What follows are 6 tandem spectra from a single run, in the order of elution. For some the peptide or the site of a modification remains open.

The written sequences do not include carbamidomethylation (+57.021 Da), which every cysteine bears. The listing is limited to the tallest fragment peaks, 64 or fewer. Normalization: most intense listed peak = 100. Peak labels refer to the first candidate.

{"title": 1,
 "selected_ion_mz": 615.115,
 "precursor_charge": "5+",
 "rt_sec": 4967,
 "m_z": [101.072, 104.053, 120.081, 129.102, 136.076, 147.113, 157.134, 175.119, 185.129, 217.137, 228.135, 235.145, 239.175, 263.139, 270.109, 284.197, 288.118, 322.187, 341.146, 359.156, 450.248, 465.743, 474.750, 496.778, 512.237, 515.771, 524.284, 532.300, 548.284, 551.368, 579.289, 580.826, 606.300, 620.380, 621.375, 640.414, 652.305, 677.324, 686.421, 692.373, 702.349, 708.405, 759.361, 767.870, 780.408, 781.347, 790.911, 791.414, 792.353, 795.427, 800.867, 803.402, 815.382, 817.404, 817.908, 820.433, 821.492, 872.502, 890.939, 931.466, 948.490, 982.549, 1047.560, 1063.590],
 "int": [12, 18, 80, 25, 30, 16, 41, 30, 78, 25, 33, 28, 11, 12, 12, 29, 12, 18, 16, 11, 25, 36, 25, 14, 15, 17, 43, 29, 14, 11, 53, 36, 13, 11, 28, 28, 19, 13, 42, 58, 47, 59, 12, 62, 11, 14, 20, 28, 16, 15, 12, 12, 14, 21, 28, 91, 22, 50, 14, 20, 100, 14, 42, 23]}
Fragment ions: imm M 104.053, imm F 120.081, y1-H2O 129.102, imm Y 136.076, y1 147.113, b10^2+ 496.778, b11^2+ 532.300, b5-H2O 551.368, b12^2+ 580.826, b6 640.414, y12^2+ 702.349, y13-NH3^2+ 759.361, y13^2+ 767.870, y14^2+ 817.404, y14^2+ isotope 817.908, y15^2+ 890.939, b11 1063.590
Candidates:
* RVIISAPSAD[Dehydrated]APMFVMGVNHEKYDNSLK (prob. 0.20)
* RVIISAPS[Dehydrated]ADAPMFVMGVNHEKYDNSLK (prob. 0.20)

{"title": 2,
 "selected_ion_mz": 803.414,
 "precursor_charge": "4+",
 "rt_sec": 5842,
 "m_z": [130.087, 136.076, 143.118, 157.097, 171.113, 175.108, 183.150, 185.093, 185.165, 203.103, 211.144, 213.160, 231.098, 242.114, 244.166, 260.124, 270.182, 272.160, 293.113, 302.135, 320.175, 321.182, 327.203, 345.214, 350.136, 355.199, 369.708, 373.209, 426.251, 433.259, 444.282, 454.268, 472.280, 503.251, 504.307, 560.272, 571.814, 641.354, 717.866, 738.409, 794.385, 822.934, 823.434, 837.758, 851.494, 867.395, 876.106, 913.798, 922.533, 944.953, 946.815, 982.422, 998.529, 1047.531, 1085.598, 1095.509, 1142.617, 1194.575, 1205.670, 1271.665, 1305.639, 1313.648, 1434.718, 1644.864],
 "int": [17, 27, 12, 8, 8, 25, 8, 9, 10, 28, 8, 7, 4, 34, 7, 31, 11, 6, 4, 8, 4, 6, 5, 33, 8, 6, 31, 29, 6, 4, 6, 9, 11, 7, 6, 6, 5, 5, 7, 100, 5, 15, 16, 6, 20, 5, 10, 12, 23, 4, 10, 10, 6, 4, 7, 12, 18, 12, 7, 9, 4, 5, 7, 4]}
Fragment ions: imm Y 136.076, int(GI-CO) 143.118, int(GV) 157.097, int(GI) 171.113, a2 175.108, int(PI-CO) 183.150, b2-H2O 185.093, int(IV-CO) 185.165, b2 203.103, int(PI) 211.144, int(IV) 213.160, b3-H2O 242.114, b3 260.124, int(GIV) 270.182, int(TGI) 272.160, int(YE) 293.113, y2 320.175, y5^2+ 321.182, a4 345.214, int(YEG) 350.136, b4-H2O 355.199, y6^2+ 369.708, b4 373.209, y7^2+ 426.251, y3 433.259, a5 444.282, b5-H2O 454.268, b5 472.280, int(PIYE) 503.251, int(PIYEG) 560.272, y10^2+ 571.814, y5 641.354, y12^2+ 717.866, y6 738.409, y14^2+ 822.934, y14^2+ isotope 823.434, y23^3+ 837.758, y7 851.494, y24^3+ 876.106, y25^3+ 913.798, y8 922.533, y26^3+ 946.815, y9 1085.598, y10 1142.617, y11 1271.665, y24^2+ 1313.648, y12 1434.718, y14 1644.864
Candidates:
* TTGIVLDSGDGVTHNVPIYEGYALPHAIMR[Methyl] (prob. 0.85)
Elemental formula: C143H224N38O44S
Order not shown by the fragments: S8-V16, P17-I18, H26-A27, M29-R30

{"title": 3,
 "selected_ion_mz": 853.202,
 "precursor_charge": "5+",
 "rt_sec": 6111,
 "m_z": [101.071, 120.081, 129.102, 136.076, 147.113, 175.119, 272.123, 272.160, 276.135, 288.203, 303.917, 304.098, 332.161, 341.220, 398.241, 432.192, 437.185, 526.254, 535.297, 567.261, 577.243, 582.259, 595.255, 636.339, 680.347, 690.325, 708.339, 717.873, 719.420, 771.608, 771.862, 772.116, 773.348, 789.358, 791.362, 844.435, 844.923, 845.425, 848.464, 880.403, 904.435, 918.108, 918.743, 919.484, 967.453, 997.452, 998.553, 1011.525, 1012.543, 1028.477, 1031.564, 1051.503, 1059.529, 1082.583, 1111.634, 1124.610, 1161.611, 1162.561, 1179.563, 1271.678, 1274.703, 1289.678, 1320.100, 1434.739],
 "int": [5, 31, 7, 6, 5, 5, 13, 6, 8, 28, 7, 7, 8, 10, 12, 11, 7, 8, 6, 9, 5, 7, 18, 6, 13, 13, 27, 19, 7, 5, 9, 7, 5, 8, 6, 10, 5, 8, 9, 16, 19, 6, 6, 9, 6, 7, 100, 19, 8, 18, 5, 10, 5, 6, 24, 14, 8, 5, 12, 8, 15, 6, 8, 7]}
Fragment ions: no ion series assigned
Candidates: none found

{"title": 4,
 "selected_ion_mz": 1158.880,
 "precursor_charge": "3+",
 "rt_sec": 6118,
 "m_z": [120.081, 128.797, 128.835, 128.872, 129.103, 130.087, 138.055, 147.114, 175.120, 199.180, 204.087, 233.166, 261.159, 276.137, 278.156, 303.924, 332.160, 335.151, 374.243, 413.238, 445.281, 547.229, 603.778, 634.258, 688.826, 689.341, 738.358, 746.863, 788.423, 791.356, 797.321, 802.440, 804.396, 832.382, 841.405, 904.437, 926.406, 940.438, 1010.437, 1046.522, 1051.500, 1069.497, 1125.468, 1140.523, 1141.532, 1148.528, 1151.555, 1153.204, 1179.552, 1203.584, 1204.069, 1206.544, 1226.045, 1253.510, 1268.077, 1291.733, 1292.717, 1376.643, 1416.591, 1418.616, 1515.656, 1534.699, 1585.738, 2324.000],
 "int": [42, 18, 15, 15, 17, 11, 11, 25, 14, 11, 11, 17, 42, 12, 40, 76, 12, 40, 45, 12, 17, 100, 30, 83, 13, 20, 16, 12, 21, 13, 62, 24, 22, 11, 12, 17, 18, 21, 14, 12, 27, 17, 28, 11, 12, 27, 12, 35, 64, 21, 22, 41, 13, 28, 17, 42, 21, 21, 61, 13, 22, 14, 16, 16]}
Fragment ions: imm F 120.081, y1-H2O 129.103, y1-NH3 130.087, y1 147.114, y2 278.156, int(PSF) 332.160, y10^2+ 603.778, y12^2+ 688.826, y6 738.358, b12-H2O^2+ 746.863, b6 791.356, y15^2+ 832.382, b7 904.437, y17^2+ 926.406, y8 940.438, b8 1051.500, y9 1069.497, y21^2+ 1148.528, precursor-NH3^3+ 1153.204, b9 1179.552, b21^2+ 1203.584, y22-NH3^2+ 1204.069, y10 1206.544, b22^2+ 1268.077, y12 1376.643, y14 1534.699
Candidates:
* FRCPETLFQPSFIGMESAGIHETTYN[Ammonia-loss]SIMK (prob. 0.35)

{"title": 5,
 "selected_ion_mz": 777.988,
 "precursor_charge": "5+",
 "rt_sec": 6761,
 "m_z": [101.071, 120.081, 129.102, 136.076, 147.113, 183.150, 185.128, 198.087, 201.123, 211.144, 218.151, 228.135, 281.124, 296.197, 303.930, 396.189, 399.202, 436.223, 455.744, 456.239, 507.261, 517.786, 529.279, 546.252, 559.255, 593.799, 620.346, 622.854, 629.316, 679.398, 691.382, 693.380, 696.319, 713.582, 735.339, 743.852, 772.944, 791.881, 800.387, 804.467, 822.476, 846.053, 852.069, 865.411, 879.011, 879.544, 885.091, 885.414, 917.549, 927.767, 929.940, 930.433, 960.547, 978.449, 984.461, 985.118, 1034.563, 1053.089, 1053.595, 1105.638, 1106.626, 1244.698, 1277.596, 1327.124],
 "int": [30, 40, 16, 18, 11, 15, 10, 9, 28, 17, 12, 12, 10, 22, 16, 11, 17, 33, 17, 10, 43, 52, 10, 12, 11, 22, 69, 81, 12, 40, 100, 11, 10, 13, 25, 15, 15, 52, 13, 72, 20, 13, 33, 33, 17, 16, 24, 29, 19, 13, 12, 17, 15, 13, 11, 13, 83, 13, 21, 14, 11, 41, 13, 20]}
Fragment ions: no ion series assigned
Candidates: no confident match

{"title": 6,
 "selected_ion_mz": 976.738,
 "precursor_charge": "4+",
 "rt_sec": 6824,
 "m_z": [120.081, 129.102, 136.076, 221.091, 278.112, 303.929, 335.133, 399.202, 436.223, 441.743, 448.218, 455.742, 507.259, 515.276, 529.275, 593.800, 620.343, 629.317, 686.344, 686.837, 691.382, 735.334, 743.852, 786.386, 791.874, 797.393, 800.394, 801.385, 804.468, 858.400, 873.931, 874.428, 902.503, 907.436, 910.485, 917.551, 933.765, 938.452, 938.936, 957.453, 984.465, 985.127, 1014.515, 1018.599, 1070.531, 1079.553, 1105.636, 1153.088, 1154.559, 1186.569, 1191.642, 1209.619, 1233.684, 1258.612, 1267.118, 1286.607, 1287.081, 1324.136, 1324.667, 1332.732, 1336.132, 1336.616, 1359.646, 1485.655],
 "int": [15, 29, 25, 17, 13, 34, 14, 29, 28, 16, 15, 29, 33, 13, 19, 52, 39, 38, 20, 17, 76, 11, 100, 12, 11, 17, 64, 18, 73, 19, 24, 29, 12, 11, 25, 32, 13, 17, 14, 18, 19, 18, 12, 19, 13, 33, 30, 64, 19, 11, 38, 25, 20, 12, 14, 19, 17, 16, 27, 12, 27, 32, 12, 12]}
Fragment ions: imm F 120.081, y1-H2O 129.102, imm Y 136.076, b2 221.091, b7^2+ 399.202, y4 436.223, b8^2+ 455.742, y5 507.259, b9^2+ 529.275, b10^2+ 593.800, y6 620.343, b11^2+ 629.317, b12^2+ 686.344, y7 691.382, b13-NH3^2+ 735.334, b13^2+ 743.852, b14-NH3^2+ 791.874, b7 797.393, b14^2+ 800.394, y8 804.468, b15^2+ 873.931, b15^2+ isotope 874.428, b8 910.485, y9 917.551, b24^3+ 933.765, b16^2+ 938.452, y10 1018.599, y20-H2O^2+ 1070.531, y20^2+ 1079.553, y11 1105.636, y21^2+ 1153.088, b10 1186.569, y22^2+ 1209.619, y12 1233.684, y23-NH3^2+ 1258.612, y23^2+ 1267.118, b22^2+ 1286.607, y24^2+ 1324.136, y13 1332.732, b23^2+ 1336.132, b26-NH3^2+ 1485.655
Candidates:
* YGVKPHDIFEANDLFENTN[Deamidated]HTQVQSTLLALASMAK (prob. 0.55)
* YGVKPHDIFEANDLFEN[Deamidated]TNHTQVQSTLLALASMAK (prob. 0.30)
* YGVKPHDIFEANDLFENTNHTQ[Deamidated]VQSTLLALASMAK (prob. 0.05)

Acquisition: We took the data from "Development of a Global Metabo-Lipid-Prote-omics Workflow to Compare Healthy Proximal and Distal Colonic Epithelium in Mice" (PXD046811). Sample source (organism): Mus musculus. Proximal and distal colonic epithelium of healthy wild-type mice were compared using a combined metabolomics, lipidomics and proteomics workflow. Each colon region was sampled from four mice in three biopsies each. The proteomics data are label-free. MTBE/MeOH/NH4Cl extraction; protein pellet lysed in urea, reduced, alkylated, trypsin digested, C18 desalted; nanoLC Q Exactive HF-X, DDA, positive mode. Sample conditions: genotype: wild type; health: healthy. Enzyme used for proteolysis: trypsin. Spectra were acquired by HCD fragmentation; the instrument was Q Exactive HF-X.